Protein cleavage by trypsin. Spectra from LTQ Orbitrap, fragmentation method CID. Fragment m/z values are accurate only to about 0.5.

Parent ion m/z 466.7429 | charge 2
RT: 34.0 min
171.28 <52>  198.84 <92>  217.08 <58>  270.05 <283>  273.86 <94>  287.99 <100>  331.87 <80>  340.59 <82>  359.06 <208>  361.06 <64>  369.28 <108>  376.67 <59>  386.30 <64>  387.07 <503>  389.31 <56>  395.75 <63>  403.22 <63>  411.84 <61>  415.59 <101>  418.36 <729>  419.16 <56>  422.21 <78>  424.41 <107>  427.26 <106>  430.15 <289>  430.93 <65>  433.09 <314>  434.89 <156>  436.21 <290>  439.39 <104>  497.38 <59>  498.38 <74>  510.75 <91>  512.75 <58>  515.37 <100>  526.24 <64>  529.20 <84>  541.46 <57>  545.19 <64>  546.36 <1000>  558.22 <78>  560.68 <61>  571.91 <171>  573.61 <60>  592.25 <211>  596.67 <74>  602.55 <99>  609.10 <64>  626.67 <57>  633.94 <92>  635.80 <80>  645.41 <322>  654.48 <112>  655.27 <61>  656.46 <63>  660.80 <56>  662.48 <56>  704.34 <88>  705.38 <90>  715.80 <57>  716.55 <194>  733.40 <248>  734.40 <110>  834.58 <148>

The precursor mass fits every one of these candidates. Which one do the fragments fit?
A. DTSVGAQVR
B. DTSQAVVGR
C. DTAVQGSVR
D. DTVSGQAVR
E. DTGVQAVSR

(C)
For the b and y ions, the match counts are 5 for A, 5 for B, 12 for C, 5 for D and 7 for E.

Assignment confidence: 99%
Identified fragments: 418.36: y4 | 546.36: y5 +Q | 273.86: y5++ | 645.41: y6 +V | 716.55: y7 +A | 217.08: b2 +DT | 287.99: b3 +A | 387.07: b4 +V | 515.37: b5 +Q | 270.05: b3-H2O | 369.28: b4-H2O | 497.38: b5-H2O | 498.38: b5-NH3 | 419.16: y4 isotope